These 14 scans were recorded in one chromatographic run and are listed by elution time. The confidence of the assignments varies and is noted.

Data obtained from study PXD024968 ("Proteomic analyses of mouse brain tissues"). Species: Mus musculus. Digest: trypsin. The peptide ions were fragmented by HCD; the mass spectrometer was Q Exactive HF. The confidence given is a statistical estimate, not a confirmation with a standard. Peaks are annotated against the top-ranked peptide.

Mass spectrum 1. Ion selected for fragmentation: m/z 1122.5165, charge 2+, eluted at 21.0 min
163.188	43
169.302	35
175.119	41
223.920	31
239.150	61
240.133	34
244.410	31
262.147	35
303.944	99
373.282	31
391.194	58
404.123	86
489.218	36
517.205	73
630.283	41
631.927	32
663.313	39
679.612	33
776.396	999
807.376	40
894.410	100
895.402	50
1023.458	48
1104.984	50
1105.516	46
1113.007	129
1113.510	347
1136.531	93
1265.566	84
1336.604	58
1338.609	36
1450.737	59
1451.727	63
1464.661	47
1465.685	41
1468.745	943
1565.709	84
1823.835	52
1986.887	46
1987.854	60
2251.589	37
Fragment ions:
175.119	y1
239.150	b2-H2O
240.133	b2-NH3
262.147	y2
391.194	y3
807.376	y6
894.410	y7
1023.458	y8
1113.007	p-H2O^2
1113.510	p-NH3^2
1136.531	y9
1265.566	y10
1336.604	y11
1464.661	y12
1565.709	y13
1823.835	y15
1986.887	y16
Best match: QKYEETQAELESC[+57.0215]QKESR picked at isotope +1
Match confidence: 99%
Formula: C91H147N27O37S | Theoretical neutral mass: 2242.0172 Da | From protein: Myosin-8 (Myh8, P13542)

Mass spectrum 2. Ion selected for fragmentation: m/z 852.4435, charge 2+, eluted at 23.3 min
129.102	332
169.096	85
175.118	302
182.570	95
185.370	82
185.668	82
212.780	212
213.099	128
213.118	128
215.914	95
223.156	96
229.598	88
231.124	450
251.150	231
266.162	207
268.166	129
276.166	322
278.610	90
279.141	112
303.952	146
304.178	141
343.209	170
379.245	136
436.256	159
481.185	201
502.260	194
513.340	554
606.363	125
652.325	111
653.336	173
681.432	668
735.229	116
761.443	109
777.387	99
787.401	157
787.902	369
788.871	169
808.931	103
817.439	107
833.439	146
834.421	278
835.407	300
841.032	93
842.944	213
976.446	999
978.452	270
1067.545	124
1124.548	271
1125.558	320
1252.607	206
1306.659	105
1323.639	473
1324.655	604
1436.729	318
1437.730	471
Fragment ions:
175.118	y1
266.162	b2
276.166	y2
379.245	b3
502.260	y4
787.401	y14^2
787.902	y14^2 iso1
817.439	y7
842.944	p-NH3^2
1067.545	y9
1124.548	y10
1125.558	y10 iso1
1252.607	y11
1323.639	y12
1436.729	y13
1437.730	y13 iso1
Best match: KHLAQGSYTTLPETR picked at isotope +2
Match confidence: 85%
Other contenders: KHLAQ[+0.9840]GSYTTLPETR picked at isotope +1 [5%]
The extra dalton could be deamidation or an isotope peak.
Formula: C74H120N22O24 | Theoretical neutral mass: 1700.8846 Da | From protein: Nebulin (Neb, A0A571BF58)

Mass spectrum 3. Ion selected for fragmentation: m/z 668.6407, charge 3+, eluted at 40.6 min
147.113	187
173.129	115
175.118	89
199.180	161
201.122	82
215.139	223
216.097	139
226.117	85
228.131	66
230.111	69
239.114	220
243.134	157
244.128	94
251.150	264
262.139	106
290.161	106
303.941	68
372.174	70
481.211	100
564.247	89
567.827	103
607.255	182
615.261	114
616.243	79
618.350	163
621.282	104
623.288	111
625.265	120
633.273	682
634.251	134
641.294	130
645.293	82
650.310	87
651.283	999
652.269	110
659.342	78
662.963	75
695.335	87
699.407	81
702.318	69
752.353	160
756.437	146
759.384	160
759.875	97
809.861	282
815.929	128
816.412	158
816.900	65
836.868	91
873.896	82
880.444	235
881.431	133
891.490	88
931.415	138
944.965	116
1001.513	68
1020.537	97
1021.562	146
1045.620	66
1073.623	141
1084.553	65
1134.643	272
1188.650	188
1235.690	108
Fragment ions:
175.118	y1
230.111	a3
616.243	b11-NH3^2
621.282	y16^3
662.963	p-NH3^3
699.407	y6
752.353	y13^2
756.437	y7
809.861	y14^2
873.896	y15^2
931.415	y16^2
Best match: AADKDTC[+57.0215]FSTEGPNLVTR with a sodium ion in place of a proton (+21.982 Da) (unlocalised)
Match confidence: 40%

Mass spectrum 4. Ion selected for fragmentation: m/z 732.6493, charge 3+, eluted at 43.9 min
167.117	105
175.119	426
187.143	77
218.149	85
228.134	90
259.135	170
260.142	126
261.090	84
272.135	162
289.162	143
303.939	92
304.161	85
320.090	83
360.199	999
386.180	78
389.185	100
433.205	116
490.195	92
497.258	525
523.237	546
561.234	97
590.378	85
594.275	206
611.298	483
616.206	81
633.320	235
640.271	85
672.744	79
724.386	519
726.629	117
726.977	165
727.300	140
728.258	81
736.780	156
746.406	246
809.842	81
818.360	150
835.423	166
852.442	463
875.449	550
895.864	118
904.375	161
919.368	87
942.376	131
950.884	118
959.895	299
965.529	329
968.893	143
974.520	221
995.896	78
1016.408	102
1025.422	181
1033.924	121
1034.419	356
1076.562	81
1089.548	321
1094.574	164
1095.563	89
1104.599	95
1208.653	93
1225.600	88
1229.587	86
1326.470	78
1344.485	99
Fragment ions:
175.119	y1
228.134	internal LN
260.142	b2
261.090	internal ME
272.135	y2-NH3
289.162	y2
360.199	y3
389.185	b3
497.258	y4
561.234	b5
594.275	y5-NH3
611.298	y5
616.206	b10^2
640.271	y10^2
724.386	y6
726.977	p-NH3^3
736.780	b12^2
809.842	y13-NH3^2
818.360	y13^2
835.423	y7-NH3
852.442	y7
895.864	y15-NH3^2
904.375	y15^2
959.895	y16-H2O^2
965.529	y8
968.893	y16^2
1025.422	y17-H2O^2
1034.419	y17^2
Best match: KMEGDLNEM[+15.9949]EIQLNHANR with a calcium ion in place of two protons (+37.947 Da); the site is not settled
Match confidence: 90%

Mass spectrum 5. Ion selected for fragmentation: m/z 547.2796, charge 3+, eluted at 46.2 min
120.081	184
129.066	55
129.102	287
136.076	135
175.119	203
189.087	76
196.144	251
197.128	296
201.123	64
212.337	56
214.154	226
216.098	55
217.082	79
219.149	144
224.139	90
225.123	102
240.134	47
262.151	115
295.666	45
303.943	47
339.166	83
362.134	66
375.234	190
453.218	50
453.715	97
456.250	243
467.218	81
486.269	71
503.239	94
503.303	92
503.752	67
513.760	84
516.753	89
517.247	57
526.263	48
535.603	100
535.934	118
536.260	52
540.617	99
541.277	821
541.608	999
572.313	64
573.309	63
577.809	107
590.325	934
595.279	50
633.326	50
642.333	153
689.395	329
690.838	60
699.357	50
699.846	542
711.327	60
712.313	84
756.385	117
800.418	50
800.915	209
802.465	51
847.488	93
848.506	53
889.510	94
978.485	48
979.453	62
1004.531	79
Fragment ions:
175.119	y1
201.123	internal SL
214.154	a2
216.098	internal SQ
224.139	b2-H2O
225.123	b2-NH3
262.151	y2
295.666	y5^2
339.166	b3-H2O
375.234	y3
467.218	b8-H2O^2
486.269	y4-NH3
513.760	y9^2
516.753	b9-H2O^2
517.247	b9-NH3^2
541.277	p-H2O^3
541.608	p-NH3^3
572.313	y5-H2O
577.809	y10^2
590.325	y5
633.326	y11-H2O^2
642.333	y11^2
689.395	y6
690.838	y12-H2O^2
699.846	y12^2
756.385	y13^2
889.510	y8
Best match: QLDEKDSLVSQLSR, carrying a sodium ion in place of a proton (+21.982 Da) at an undetermined site
Match confidence: 90%
From protein: Myosin-1 (Myh1, Q5SX40)

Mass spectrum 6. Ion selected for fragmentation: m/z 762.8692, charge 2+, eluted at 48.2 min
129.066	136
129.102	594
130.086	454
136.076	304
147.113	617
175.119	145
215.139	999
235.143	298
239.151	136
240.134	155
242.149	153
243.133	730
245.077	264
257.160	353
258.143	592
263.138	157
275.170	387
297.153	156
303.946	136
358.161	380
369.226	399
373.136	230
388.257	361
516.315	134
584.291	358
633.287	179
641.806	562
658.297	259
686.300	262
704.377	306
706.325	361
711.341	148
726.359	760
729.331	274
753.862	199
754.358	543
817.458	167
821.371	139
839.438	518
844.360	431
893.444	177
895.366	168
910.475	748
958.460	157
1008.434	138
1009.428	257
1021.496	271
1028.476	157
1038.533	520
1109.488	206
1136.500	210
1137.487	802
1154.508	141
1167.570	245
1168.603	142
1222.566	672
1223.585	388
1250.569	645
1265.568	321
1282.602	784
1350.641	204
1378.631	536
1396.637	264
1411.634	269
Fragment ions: -
Best match: unidentified

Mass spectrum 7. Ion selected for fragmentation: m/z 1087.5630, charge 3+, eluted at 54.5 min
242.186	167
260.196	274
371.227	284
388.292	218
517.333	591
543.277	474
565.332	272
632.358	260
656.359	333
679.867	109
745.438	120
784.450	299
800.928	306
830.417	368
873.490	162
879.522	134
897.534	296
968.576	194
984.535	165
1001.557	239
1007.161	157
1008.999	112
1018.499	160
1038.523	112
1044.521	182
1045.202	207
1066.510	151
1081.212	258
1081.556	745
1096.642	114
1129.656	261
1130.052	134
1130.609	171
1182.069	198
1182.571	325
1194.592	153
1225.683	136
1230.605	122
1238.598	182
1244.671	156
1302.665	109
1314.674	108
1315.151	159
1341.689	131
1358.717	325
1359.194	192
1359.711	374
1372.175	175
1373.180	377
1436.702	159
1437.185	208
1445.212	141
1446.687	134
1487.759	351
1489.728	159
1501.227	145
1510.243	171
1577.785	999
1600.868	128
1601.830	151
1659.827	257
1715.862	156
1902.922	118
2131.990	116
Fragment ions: -
Best match: unknown

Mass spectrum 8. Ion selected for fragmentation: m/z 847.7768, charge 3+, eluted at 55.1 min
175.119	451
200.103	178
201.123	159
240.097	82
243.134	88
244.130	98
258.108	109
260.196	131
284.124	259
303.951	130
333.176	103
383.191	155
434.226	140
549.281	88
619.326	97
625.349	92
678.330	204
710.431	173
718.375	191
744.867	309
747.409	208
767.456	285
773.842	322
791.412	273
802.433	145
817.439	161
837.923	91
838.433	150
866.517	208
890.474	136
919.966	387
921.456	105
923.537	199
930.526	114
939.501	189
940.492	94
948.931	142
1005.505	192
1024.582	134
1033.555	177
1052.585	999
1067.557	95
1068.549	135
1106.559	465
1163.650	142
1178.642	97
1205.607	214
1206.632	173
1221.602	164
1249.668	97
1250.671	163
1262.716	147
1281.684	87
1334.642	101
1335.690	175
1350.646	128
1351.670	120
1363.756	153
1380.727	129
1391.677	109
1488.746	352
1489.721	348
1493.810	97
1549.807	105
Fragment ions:
175.119	y1
201.123	internal VT
243.134	internal IE
244.130	internal KD
284.124	internal GEP
383.191	internal VGEP
549.281	y4
678.330	y5
710.431	b7
744.867	y13^2
767.456	b8
791.412	y6
866.517	b9
890.474	y7
923.537	b10
1005.505	y8
1052.585	b11
1106.559	y9
1205.607	y10
1334.642	y11
1335.690	b14
1391.677	y12
1488.746	y13
Best match: VRAVNVAGVGEPGEVTDVIEMKDR picked at isotope +1
Match confidence: 99%
Formula: C107H182N32O37S | Theoretical neutral mass: 2539.3064 Da | From protein: Titin (Ttn, A2ASS6)

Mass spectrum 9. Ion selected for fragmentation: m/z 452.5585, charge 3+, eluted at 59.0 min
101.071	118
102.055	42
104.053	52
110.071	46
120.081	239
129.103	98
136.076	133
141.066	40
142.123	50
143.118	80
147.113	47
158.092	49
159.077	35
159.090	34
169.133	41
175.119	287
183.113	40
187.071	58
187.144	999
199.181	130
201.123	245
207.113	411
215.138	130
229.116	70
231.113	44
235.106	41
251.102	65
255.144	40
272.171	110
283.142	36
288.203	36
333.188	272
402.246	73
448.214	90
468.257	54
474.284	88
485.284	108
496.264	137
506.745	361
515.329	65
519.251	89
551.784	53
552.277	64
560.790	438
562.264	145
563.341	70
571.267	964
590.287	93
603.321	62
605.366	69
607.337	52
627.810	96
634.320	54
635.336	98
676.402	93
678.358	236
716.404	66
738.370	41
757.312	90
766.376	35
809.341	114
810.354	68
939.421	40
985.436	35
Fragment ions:
104.053	M immonium
141.066	internal SA-H2O
158.092	y1-NH3
159.077	internal SA
175.119	y1
187.071	internal AD
187.144	a2
215.138	b2
333.188	y3
448.214	y4
519.251	y5
562.264	y11-H2O^2
571.267	y11^2
590.287	y6
607.337	a6
627.810	y12^2
635.336	b6
766.376	b7
Best match: TIEGIVMAADSAR with a sodium ion in place of a proton (+21.982 Da); the site is not settled
Match confidence: 90%
From protein: Sarcalumenin (Srl, Q7TQ48)

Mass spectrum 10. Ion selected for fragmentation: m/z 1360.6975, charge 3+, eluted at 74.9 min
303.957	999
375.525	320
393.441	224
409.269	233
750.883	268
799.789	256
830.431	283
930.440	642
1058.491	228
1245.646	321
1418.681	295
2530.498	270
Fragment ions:
830.431	b8
930.440	y8
1245.646	b11
Best match: SKESADLVWTKPLSDGGSPILGYVVEYQKPGTAQWDR picked at isotope +2
Match confidence: 60%

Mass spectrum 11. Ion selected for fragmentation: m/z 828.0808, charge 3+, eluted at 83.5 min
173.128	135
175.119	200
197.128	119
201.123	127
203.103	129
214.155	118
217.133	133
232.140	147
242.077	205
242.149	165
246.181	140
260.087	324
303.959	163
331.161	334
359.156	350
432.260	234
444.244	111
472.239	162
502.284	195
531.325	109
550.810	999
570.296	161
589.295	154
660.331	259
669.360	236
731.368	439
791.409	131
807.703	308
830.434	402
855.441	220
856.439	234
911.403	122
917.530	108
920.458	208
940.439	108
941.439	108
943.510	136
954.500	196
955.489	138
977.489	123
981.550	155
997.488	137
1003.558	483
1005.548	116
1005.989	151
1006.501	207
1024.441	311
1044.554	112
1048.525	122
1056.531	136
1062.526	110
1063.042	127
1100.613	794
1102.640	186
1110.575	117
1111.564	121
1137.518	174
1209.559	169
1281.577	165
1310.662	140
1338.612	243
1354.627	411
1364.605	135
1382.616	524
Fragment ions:
173.128	internal IS-CO
201.123	internal IS
214.155	internal LQ-CO
242.077	b3-H2O
242.149	internal LQ
246.181	y2
260.087	b3
331.161	a4
359.156	b4
432.260	y3
444.244	a5
472.239	b5
502.284	y8^2
531.325	y4
550.810	y9^2
570.296	internal PPFEV
669.360	internal PPFEVV
997.488	y17-NH3^2
1003.558	y8
1005.989	y17^2
1024.441	b9
1100.613	y9
1137.518	b10
1281.577	b12
1354.627	a13
1364.605	b13-H2O
1382.616	b13
Best match: GSDVILQC[+57.0215]EISGTPPFEVVWVK + a sodium ion in place of a proton (+21.982 Da) (site open)
Match confidence: 90%
From protein: Titin (Ttn, A2ASS6)

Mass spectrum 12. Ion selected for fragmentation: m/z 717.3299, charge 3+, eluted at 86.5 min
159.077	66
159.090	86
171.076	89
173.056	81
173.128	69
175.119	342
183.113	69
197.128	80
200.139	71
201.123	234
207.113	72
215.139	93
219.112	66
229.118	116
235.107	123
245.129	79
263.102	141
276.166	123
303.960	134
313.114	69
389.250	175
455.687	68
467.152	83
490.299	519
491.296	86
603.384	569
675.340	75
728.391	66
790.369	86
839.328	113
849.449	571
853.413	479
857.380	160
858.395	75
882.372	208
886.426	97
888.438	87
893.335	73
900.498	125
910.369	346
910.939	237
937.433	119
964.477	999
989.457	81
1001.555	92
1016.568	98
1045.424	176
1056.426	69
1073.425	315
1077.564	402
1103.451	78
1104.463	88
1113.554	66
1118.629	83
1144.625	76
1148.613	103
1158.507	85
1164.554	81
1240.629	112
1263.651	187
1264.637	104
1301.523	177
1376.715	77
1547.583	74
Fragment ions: -
Best match: no reliable match

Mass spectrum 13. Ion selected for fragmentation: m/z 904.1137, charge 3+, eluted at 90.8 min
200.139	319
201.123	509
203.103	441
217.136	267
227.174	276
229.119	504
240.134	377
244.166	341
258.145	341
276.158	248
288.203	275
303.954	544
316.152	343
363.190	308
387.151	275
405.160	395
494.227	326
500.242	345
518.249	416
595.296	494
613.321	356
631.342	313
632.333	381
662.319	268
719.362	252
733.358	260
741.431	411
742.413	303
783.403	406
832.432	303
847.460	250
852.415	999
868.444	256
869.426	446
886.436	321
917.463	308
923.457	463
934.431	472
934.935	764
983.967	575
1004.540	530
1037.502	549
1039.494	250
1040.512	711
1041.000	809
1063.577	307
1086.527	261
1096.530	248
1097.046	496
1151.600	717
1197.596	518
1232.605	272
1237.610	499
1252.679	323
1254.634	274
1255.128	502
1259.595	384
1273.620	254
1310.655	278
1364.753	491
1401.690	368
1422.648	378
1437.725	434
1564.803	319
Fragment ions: -
Best match: unidentified

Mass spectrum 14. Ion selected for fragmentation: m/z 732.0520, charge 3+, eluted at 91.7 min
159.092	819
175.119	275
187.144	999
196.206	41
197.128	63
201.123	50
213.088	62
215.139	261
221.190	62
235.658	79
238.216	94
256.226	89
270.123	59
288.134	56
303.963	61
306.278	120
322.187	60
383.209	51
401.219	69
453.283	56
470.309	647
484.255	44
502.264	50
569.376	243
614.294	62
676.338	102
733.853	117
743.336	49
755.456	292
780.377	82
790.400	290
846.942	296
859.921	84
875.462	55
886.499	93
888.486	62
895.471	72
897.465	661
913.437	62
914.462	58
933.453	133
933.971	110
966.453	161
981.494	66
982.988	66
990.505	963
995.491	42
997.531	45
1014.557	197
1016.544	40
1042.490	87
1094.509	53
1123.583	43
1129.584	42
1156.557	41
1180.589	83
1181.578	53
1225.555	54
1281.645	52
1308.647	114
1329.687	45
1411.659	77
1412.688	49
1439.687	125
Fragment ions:
159.092	W immonium
175.119	y1
187.144	a2
197.128	b2-H2O
201.123	internal VT
215.139	b2
235.658	y4^2
270.123	internal WT-H2O
288.134	internal WT
383.209	b3-H2O
401.219	b3
453.283	y4-NH3
470.309	y4
484.255	b4-H2O
502.264	b4
569.376	y5
733.853	y12^2
755.456	y6
790.400	y13^2
846.942	y14^2
886.499	y7
897.465	y15^2
981.494	y16-H2O^2
990.505	y16^2
997.531	y8-NH3
1014.557	y8
1129.584	y9
1180.589	b10
1308.647	b11
1329.687	y11
1439.687	b12
Best match: TLWTILDVTDQMWVPVVR with a sodium ion in place of a proton (+21.982 Da) (unlocalised)
Match confidence: 90%
From protein: Phosphoglycerate mutase 2 (Pgam2, O70250)